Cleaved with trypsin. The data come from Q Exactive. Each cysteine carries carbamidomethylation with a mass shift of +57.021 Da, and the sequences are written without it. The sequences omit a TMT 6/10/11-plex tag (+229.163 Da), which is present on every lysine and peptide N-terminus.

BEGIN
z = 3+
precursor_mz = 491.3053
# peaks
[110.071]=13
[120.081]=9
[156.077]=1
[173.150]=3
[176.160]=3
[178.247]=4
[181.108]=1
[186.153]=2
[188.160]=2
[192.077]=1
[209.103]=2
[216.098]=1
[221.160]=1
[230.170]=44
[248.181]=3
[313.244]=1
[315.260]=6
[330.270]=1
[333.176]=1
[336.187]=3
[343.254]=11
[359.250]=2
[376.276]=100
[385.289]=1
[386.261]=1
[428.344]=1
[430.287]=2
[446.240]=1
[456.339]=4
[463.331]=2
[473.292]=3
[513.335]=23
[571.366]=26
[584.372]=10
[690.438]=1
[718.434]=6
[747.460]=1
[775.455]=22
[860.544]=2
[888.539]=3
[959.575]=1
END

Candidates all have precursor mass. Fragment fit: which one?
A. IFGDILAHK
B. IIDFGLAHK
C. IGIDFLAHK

B.

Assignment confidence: high
Close rivals: LIDFGIAHK [very low]
Fragment assignments for the first candidate:
376.276	y1
513.335	y2
584.372	y3
343.254	b1
456.339	b2
571.366	b3
718.434	b4
775.455	b5
888.539	b6
959.575	b7
359.250	y1-17
315.260	a1
428.344	a2
690.438	a4
747.460	a5
860.544	a6
181.108	int(AH-28)
209.103	int(AH)
110.071	imm H
120.081	imm F
230.170	intact tag